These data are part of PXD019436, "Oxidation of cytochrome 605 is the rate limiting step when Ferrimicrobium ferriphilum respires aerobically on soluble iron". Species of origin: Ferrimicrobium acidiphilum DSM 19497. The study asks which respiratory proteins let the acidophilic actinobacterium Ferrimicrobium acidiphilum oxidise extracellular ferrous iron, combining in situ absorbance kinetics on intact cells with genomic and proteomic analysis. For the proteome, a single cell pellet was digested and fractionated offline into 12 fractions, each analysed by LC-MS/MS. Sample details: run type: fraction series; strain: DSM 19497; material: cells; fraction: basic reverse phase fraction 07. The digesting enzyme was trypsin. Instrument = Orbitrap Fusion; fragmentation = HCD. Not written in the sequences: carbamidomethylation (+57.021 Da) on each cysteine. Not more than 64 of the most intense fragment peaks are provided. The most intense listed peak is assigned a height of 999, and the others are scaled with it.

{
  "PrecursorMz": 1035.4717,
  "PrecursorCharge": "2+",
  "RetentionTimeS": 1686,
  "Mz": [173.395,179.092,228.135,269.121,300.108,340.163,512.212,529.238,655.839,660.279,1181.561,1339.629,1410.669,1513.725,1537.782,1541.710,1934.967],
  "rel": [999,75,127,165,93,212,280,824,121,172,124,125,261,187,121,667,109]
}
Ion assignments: y6 (529.238), y7 (660.279), b2 (228.135), b11 (1181.561), b13 (1339.629), b14 (1410.669), b15 (1541.710), y6-NH3 (512.212), a15 (1513.725), PGNA internal (340.163)
Putative IDs:
- VQLEEGPGHYAGTAMPGNAGN, 0.90
Precursor mass error: +0.8 ppm | Bond coverage: 5 of 20 | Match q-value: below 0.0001 | Source protein: Sortase family protein (FEAC_29100, A0A0D8FPY8) | Protein positions: 91-111 | Species: Ferrimicrobium acidiphilum | Neutral mass: 2068.929 Da | Cleavage: one end was not made by the enzyme | Order not fixed by the main ion series: V1-Q2, L3-A11, G12-T13, P16-N21